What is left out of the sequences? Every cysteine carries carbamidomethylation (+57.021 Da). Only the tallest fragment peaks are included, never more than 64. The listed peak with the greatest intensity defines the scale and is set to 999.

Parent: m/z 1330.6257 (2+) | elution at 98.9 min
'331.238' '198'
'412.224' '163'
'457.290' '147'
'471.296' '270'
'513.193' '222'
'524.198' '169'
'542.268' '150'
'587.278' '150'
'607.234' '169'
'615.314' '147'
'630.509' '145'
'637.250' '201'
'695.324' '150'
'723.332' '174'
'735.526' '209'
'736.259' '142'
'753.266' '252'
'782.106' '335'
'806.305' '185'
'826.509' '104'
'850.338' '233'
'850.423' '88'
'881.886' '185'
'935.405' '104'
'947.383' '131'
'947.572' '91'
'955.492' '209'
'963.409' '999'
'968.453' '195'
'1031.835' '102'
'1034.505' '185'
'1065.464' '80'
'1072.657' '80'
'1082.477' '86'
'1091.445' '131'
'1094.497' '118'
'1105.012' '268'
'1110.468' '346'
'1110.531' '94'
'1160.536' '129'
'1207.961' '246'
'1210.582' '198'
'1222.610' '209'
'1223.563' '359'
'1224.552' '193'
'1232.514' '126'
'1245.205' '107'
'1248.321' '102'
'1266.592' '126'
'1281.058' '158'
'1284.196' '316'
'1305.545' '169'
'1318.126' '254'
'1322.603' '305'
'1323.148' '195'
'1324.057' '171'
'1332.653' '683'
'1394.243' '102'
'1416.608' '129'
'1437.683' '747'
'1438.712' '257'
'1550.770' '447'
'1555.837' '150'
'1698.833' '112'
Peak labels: 331.238 is y3 +LAK; 1437.683 is y12; 1550.770 is y13 +L; 1210.582 is y21²⁺; 524.198 is b5; 753.266 is b7 +DN; 850.338 is b8 +P; 963.409 is b9 +I; 1110.468 is b10 +F; 1223.563 is b11 +L; 1322.603 is y11-H2O; 1266.592 is y22-NH3²⁺; 935.405 is a9; 1082.477 is a10; 471.296 is internal PIFL; 513.193 is internal PGEDN
Proposed peptide: [Gln->pyro-Glu]-QEPGEDNPIFLPTDSEYDWLLAK
Confidence: probable
Chemical formula: C122H174N26O41
Error: +1.5 ppm
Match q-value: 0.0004
Neutral mass: 2659.237 Da
Residues whose order the peaks leave open: Q1-E2, P3-E5, D6-N7, P12-L20, L21-K23

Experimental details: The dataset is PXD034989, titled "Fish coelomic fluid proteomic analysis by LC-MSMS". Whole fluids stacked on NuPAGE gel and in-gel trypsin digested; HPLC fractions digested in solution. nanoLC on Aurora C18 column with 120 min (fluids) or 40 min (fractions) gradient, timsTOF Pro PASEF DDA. Proteins were cut into peptides with trypsin. The peptides were measured on timsTOF Pro.